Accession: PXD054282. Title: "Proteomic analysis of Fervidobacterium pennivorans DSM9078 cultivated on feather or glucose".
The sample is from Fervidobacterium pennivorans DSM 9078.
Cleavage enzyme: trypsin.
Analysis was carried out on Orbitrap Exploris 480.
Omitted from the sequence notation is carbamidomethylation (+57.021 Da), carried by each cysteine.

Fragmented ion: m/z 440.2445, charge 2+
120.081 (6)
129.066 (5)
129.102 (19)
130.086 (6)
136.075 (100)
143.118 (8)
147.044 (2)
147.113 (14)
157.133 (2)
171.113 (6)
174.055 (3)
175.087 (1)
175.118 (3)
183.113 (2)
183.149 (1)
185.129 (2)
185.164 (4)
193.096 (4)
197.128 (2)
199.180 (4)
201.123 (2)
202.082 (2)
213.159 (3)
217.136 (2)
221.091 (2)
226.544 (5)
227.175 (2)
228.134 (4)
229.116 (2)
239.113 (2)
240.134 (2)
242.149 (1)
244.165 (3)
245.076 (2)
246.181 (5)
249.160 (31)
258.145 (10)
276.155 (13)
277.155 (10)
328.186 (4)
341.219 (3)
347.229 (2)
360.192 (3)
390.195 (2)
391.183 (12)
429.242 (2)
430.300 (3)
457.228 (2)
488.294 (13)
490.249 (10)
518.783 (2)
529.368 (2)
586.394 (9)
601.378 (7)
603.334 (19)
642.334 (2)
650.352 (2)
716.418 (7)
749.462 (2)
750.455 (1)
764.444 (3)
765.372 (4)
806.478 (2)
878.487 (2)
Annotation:
147.113 y1 +K
276.155 y2 +E
391.183 y3 +D
490.249 y4 +V
603.334 y5 +I
716.418 y6 +L
277.155 b2 +YL
129.102 y1-18
130.086 y1-17
258.145 y2-18
249.160 a2
185.164 internal IV-28
199.180 internal LI-28
213.159 internal IV
227.175 internal LI
245.076 internal DE
328.186 internal IVD
457.228 internal IVDE
136.075 Imm-Y
Peptide: YLIVDEK (99%)
Mods: none
Elemental formula: C41H66N8O13
Calculated mass: 878.4749 Da
Error: -0.6 ppm
Matched intensity: 65%
Backbone bonds with an ion: 6 of 6
Precursor neutral mass: 878.474 Da
Residues the ladder does not order: none